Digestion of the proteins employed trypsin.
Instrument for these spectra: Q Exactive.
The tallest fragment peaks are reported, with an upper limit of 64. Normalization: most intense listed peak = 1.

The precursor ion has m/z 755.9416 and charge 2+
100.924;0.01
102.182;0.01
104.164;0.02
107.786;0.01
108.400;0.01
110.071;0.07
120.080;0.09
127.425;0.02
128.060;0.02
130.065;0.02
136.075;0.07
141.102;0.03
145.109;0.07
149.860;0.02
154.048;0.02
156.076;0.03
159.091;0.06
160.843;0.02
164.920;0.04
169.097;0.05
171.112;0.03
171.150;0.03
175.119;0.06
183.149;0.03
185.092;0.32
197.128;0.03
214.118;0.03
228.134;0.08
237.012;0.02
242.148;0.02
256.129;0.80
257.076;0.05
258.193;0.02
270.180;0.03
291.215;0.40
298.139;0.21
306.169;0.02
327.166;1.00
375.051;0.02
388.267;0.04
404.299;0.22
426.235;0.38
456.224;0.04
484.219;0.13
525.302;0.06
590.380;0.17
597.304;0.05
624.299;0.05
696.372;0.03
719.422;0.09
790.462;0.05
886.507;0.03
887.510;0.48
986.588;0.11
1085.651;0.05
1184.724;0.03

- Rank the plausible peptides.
  [Acetyl]-AAAAVVVPAEWIK[iTRAQ4plex] (confidence 99%)

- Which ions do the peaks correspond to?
  int. PA-CO (141.102), intact tag (145.109), Imm-W (159.091), int. PA (169.097), int. AV (171.112), b2 (185.092), int. VP (197.128), int. AAA (214.118), a3 (228.134), int. AAV (242.148), b3 (256.129), int. AVV (270.180), y1 (291.215), int. PAE (298.139), b4 (327.166), y2 (404.299), b5 (426.235), int. PAEW (484.219), b6 (525.302), y3 (590.380), int. PAEWI (597.304), y4 (719.422), y5 (790.462), y6 (887.510), y7 (986.588), y8 (1085.651), y9 (1184.724)